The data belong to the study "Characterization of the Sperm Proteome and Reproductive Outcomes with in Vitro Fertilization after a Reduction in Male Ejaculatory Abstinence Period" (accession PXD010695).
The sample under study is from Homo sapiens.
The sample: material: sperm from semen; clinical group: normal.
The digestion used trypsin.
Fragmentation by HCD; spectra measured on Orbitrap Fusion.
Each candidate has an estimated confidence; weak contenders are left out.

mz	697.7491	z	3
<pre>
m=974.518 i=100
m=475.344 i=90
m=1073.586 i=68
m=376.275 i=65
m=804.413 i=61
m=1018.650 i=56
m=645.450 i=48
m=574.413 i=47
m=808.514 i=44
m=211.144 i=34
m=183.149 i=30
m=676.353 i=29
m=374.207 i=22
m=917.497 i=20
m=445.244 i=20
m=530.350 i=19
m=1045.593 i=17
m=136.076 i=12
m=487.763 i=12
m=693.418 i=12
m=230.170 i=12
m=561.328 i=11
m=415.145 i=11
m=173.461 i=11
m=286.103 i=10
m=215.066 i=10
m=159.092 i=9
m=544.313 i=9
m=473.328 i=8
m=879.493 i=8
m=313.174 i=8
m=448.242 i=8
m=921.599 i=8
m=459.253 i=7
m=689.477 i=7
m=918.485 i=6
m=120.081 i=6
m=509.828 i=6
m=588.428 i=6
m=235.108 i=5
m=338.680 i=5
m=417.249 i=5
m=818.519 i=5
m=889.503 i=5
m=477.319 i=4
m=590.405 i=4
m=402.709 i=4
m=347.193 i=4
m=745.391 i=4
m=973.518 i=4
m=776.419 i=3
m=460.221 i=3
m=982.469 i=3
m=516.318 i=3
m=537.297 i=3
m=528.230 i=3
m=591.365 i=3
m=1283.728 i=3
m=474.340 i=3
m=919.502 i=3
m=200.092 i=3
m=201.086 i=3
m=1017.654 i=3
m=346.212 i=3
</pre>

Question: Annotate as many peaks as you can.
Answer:
| m/z | ion |
|---|---|
| 376.275 | y1 |
| 475.344 | y2 |
| 574.413 | y3 |
| 645.450 | y4 |
| 808.514 | y5 |
| 921.599 | y6 |
| 1018.650 | y7 |
| 509.828 | y7^2 |
| 448.242 | b2 |
| 561.328 | b3 |
| 676.353 | b4 |
| 804.413 | b5 |
| 917.497 | b6 |
| 974.518 | b7 |
| 1073.586 | b8 |
| 1283.728 | b10 |
| 776.419 | a5 |
| 889.503 | a6 |
| 1045.593 | a8 |
| 183.149 | int PL-CO |
| 211.144 | int PL |
| 235.108 | int YA |
| 374.207 | int PLY |
| 445.244 | int PLYA |
| 544.313 | int PLYAV |
| 136.076 | Y immonium |
| 230.170 | tag ion |

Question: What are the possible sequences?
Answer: (+229.16)-SMLDQLGVPLYAVVK(+229.16) [confident]

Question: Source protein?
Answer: Peroxiredoxin-like 2A (PRXL2A, Q9BRX8), residues 100 to 114.

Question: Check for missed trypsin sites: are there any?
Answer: None.

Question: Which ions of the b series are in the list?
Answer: b2, b3, b4, b5, b6, b7, b8 and b10.